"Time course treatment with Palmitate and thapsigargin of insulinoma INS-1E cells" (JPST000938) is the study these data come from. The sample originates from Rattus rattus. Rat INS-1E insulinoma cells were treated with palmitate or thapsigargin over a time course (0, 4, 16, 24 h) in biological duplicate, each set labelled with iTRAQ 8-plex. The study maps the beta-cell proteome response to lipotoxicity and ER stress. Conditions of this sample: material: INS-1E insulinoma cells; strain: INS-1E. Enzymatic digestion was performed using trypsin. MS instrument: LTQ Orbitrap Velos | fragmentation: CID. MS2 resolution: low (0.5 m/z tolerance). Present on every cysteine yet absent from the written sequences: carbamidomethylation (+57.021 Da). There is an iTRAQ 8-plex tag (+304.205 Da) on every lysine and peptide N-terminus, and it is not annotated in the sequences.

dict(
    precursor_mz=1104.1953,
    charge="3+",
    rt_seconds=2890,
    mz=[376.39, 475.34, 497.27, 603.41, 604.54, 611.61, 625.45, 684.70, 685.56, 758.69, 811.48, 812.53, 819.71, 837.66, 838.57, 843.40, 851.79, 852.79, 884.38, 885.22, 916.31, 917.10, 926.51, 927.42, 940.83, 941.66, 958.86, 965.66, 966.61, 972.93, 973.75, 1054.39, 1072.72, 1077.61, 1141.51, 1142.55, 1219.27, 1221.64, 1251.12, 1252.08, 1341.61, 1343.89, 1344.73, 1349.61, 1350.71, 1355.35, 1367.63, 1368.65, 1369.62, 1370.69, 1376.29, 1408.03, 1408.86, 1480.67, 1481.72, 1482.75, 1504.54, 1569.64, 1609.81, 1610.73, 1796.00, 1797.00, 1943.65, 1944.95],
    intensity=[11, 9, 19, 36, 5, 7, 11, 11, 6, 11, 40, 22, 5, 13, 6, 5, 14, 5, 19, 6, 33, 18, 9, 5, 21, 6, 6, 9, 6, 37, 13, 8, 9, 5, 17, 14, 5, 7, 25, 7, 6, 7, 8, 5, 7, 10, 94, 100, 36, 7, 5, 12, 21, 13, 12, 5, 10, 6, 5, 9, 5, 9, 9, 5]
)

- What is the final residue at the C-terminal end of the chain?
  Arginine, symbol R.

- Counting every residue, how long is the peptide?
  27 amino acid residues.

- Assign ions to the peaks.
  497.27 is y5 | 625.45 is y6 | 811.48 is y8 | 926.51 is y9 | 1054.39 is y10 | 1141.51 is y11 | 1367.63 is y13 | 1480.67 is y14 | 1609.81 is y15 | 1796.00 is y17 | 376.39 is b1 | 475.34 is b2 | 603.41 is b3 | 837.66 is b5 | 965.66 is b6 | 1221.64 is b8 | 611.61 is b8^2 | 1368.65 is b9 | 758.69 is b10^2 | 851.79 is b12^2 | 916.31 is b13^2 | 972.93 is b14^2 | 1343.89 is b21^2 | 1408.03 is b22^2 | 1349.61 is y13-H2O | 684.70 is y13^2 or b9^2 | 604.54 is b3 13C | 812.53 is y8 13C | 838.57 is b5 13C | 927.42 is y9 13C | 966.61 is b6 13C | 1142.55 is y11 13C | 1369.62 is b9 13C | 1481.72 is y14 13C

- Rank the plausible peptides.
  1) AVQPHQQQM(+15.99)FGEELPESQDGEQPGPAR, 99%

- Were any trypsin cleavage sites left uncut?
  No missed sites.